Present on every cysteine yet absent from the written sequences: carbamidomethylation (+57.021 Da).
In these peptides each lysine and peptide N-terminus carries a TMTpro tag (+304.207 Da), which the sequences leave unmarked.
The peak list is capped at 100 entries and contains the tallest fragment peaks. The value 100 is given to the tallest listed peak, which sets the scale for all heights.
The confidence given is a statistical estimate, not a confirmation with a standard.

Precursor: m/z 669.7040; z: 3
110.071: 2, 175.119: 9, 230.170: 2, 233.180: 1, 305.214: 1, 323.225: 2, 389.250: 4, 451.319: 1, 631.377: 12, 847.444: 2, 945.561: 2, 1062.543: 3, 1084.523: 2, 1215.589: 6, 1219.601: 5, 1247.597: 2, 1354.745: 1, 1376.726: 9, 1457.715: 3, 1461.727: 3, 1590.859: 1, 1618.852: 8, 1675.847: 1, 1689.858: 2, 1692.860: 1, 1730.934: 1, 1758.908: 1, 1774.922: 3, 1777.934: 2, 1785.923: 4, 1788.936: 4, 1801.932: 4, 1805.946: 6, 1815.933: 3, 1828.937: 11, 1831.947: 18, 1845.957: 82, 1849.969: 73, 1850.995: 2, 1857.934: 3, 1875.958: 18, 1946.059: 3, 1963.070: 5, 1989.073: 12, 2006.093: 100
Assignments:
ion	m/z
y_1	175.119
cleaved tag	305.214
y_3	389.250
y_5	631.377
y_7	847.444
b_3	945.561
y_9	1062.543
b_7	1376.726
a_9	1590.859
b_9	1618.852
Peptide: KGESQTDIEITR with a sodium ion in place of a proton (+21.982 Da) (unlocalised)
Posterior probability: 40%
Close rivals: nothing close
Neutral mass: 2006.090 Da

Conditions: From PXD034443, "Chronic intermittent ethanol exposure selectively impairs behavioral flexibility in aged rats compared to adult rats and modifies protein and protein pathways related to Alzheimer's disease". The biological material was derived from Rattus norvegicus. Conditions of this sample: material: hippocampus; time: aged (70 weeks old at start); tmt mix: ethanol gavage and water gavage rats; fraction: 22. The protein sample was treated with trypsin for digestion. Acquisition instrument: Q Exactive HF.